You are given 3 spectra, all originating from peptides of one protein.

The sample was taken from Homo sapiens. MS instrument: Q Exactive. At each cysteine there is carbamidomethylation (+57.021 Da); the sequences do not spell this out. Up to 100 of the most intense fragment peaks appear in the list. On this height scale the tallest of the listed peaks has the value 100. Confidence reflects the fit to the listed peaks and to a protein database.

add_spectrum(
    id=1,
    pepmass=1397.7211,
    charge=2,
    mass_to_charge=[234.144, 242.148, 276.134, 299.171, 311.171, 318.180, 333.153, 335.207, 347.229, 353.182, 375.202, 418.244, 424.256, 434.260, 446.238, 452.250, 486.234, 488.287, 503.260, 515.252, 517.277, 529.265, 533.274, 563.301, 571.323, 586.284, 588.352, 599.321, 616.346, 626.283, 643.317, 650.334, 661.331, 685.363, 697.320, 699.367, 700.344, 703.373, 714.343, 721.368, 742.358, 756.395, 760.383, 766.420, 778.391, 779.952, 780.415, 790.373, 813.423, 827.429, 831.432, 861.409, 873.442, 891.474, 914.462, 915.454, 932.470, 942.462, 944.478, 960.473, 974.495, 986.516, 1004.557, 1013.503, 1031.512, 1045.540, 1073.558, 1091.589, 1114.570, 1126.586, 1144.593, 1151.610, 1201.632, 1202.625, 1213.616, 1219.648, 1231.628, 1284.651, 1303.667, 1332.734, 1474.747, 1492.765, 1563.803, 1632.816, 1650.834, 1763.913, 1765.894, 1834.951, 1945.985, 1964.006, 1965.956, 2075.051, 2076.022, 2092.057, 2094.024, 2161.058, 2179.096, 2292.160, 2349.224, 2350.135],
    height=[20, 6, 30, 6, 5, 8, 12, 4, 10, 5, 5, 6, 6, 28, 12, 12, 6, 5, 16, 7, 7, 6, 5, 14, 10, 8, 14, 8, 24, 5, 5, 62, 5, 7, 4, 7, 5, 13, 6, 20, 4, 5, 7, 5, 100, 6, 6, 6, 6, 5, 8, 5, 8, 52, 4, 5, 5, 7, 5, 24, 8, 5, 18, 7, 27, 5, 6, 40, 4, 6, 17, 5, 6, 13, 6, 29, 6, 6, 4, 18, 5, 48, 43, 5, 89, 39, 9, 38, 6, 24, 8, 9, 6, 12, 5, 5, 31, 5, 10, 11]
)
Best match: AVFQGLSQEALSACIQSLLGASESISK
Assignment confidence: 99%
Peak identities:
mz,ion
234.144,y2
242.148,IQ internal
276.134,FQ internal
299.171,QGL internal
318.180,b3
333.153,FQG internal
347.229,y3
375.202,VFQ internal
418.244,a4
434.260,y4
446.238,b4
486.234,b5-NH3
503.260,b5
563.301,y5
588.352,a6
599.321,b6-NH3
616.346,b6
650.334,y6
685.363,b7-H2O
703.373,b7
721.368,y7
760.383,y8-H2O
778.391,y8
813.423,b8-H2O
831.432,b8
891.474,y9
932.470,a9
942.462,b9-H2O
960.473,b9
1004.557,y10
1013.503,b10-H2O
1031.512,b10
1091.589,y11
1126.586,b11-H2O
1144.593,b11
1201.632,y12-H2O
1202.625,y12-NH3
1213.616,b12-H2O
1219.648,y12
1231.628,b12
1284.651,b13-H2O
1303.667,y25-H2O²⁺
1332.734,y13
1474.747,y14-H2O
1492.765,y14
1563.803,y15
1632.816,y16-H2O
1650.834,y16
1763.913,y17
1834.951,y18
1945.985,y19-H2O
1964.006,y19
2092.057,y20
2161.058,y21-H2O
2179.096,y21
2292.160,y22

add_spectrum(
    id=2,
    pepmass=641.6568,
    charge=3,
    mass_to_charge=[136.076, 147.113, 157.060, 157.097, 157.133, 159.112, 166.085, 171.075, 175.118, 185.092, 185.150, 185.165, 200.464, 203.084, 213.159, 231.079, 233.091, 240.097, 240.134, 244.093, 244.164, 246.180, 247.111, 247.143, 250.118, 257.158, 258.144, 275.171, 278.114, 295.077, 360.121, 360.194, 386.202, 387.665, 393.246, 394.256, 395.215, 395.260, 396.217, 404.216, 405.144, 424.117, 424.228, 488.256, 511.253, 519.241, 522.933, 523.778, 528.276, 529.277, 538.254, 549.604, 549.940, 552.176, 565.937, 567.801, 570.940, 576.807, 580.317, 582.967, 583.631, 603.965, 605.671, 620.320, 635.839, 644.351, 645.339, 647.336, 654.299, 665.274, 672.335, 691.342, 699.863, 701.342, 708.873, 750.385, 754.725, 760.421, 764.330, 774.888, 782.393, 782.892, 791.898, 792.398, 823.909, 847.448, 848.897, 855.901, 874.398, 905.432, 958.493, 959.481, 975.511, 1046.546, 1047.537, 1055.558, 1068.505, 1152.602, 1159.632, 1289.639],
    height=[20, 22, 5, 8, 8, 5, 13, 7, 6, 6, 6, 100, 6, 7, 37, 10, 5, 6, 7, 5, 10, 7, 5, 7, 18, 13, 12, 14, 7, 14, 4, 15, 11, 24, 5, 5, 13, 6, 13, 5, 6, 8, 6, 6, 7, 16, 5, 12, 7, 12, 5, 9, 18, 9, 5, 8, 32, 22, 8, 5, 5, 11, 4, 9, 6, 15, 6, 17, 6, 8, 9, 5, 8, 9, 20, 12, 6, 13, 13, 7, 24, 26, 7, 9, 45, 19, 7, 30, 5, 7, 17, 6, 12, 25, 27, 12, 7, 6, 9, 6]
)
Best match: LVM(ox)M(ox)EQIAQSLKDEQK
Assignment confidence: 99%
Peak identities:
mz,ion
147.113,y1
185.165,a2
213.159,b2
247.111,VM(ox) internal
257.158,y2-H2O
258.144,y2-NH3
275.171,y2
295.077,M(ox)M(ox) internal
360.194,b3
386.202,y3-H2O
404.216,y3
405.144,M(ox)EQ internal
424.117,M(ox)M(ox)E internal
424.228,y7²⁺
488.256,y8²⁺
519.241,y4
523.778,y9²⁺
552.176,M(ox)M(ox)EQ internal
570.940,y14³⁺
580.317,y10²⁺
603.965,y15³⁺
620.320,precursor-CH4SO³⁺
635.839,y11-NH3²⁺
644.351,y11²⁺
647.336,y5
699.863,y12-H2O²⁺
708.873,y12²⁺
750.385,y13-CH4SO²⁺
760.421,y6
764.330,b6
782.393,y13²⁺
782.892,y13²⁺ 13C
823.909,y14-CH4SO²⁺
847.448,y7
855.901,y14²⁺
905.432,y15²⁺
958.493,y8-NH3
959.481,y8-NH3 13C
975.511,y8
1046.546,y9
1047.537,y9 13C
1159.632,y10

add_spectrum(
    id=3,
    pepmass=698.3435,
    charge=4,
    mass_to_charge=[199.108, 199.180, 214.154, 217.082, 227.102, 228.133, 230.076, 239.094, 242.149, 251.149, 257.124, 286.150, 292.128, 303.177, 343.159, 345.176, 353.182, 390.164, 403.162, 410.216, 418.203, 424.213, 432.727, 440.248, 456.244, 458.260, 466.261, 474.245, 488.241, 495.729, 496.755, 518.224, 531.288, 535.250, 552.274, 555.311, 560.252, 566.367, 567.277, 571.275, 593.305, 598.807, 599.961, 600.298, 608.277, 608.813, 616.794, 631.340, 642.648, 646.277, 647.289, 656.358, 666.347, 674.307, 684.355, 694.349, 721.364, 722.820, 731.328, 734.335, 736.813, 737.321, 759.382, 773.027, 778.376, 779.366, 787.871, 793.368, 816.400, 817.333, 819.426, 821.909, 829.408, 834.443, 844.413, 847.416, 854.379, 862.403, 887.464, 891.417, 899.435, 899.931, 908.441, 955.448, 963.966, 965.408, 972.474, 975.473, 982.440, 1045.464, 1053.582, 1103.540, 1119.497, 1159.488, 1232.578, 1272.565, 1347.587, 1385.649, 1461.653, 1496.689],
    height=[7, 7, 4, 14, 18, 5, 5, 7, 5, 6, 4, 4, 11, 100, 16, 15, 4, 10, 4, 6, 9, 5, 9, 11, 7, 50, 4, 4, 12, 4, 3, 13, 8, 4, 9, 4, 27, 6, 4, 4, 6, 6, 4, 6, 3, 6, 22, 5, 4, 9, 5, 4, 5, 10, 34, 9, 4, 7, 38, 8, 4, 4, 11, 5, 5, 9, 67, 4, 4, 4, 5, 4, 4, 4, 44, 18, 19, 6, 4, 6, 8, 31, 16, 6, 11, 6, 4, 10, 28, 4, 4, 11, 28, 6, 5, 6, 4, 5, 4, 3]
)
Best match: SEKIPEYQQLLNDIHQCYLDQR
Assignment confidence: 99%
Peak identities:
mz,ion
199.108,PE-CO internal
214.154,QL-CO internal
217.082,b2
227.102,PE internal
228.133,LN internal
230.076,ND internal
242.149,QL internal
251.149,IH internal
257.124,QQ internal
286.150,y2-NH3
292.128,YQ internal
303.177,y2
343.159,LND internal
345.176,b3
390.164,PEY internal
418.203,y3
424.213,b7²⁺
440.248,b4-H2O
456.244,LLND internal
458.260,b4
488.241,b8²⁺
518.224,PEYQ internal
531.288,y4
552.274,b9²⁺
555.311,b5
560.252,y8²⁺
600.298,b10-NH3²⁺
608.277,y9-NH3²⁺
608.813,b10²⁺
616.794,y9²⁺
646.277,PEYQQ internal
647.289,PEYQQ internal 13C
656.358,a6
666.347,b6-H2O
674.307,y10²⁺
684.355,b6
694.349,y5
722.820,y11-NH3²⁺
731.328,y11²⁺
778.376,y18³⁺
779.366,y12-NH3²⁺
787.871,y12²⁺
819.426,a7
829.408,b7-H2O
844.413,y13²⁺
847.416,b7
854.379,y6
899.435,y14-H2O²⁺
899.931,y14-NH3²⁺
908.441,y14²⁺
963.966,y15-NH3²⁺
965.408,y7-NH3
972.474,y15²⁺
975.473,b8
982.440,y7
1103.540,b9
1119.497,y8
1232.578,y9
1461.653,y11

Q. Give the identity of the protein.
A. Conserved oligomeric Golgi complex subunit 3 (COG3, Q96JB2).

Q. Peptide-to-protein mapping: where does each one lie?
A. SEKIPEYQQLLNDIHQCYLDQR (318-339), LVMMEQIAQSLKDEQK (492-507), AVFQGLSQEALSACIQSLLGASESISK (575-601).

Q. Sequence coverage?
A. Of the 828 residues in the protein, the peptides cover 65, or 8%.